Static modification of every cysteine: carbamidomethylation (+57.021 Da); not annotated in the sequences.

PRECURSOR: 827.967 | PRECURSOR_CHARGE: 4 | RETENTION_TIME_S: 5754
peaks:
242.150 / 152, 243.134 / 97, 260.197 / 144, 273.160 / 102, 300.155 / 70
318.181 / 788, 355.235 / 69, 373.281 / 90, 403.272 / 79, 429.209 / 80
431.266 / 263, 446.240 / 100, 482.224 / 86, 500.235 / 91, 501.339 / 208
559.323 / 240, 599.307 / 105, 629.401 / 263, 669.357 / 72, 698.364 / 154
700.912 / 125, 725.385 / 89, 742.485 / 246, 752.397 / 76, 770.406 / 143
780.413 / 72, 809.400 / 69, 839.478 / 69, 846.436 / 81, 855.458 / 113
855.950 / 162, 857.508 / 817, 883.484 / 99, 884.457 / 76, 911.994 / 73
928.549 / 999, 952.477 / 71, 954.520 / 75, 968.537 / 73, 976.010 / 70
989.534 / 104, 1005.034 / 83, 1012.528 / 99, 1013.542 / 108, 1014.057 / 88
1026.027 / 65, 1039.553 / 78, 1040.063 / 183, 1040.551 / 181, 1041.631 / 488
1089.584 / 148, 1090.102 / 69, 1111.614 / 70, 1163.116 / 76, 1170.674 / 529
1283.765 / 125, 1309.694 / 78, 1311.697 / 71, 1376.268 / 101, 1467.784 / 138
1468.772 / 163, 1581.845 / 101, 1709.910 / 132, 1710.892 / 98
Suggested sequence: GFIIQPDSSIVVKPISGESAIELADIQQILK
Reliability: 90%
Chemical formula: C150H250N36O47 | Share of listed intensity explained: 64% | Protein match: Ras-responsive element-binding protein 1 (RREB1, Q92766) | Taxon: Homo sapiens | Stretches of unproven order: G1-I3, P6-A20
Interpreted peaks: 928.549 = y8, 857.508 = y7, 318.181 = b3, 1170.674 = y10, 1041.631 = y9, 431.266 = b4, 629.401 = y5, 742.485 = y6, 559.323 = b5, 501.339 = y4, 1040.551 = b10-H2O, 1468.772 = b28²⁺, 242.150 = int. IQ, 260.197 = y2, 1283.765 = y11, 1013.542 = b20²⁺, 599.307 = int. PDSSIV, 1581.845 = b30²⁺, 243.134 = int. IE, 500.235 = int. PDSSI, 373.281 = y3, 1005.034 = b20-NH3²⁺, 403.272 = a4, 954.520 = y18-NH3²⁺, 300.155 = int. LAD, 355.235 = int. IIQ

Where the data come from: The sample is from Homo sapiens. Sample details: strain: U2OS; treatment: hydroxyurea; time: 2 h; extract: His10-SUMO-2 conjugate purification (denaturing). Digestion enzyme: trypsin. Frag. method: HCD.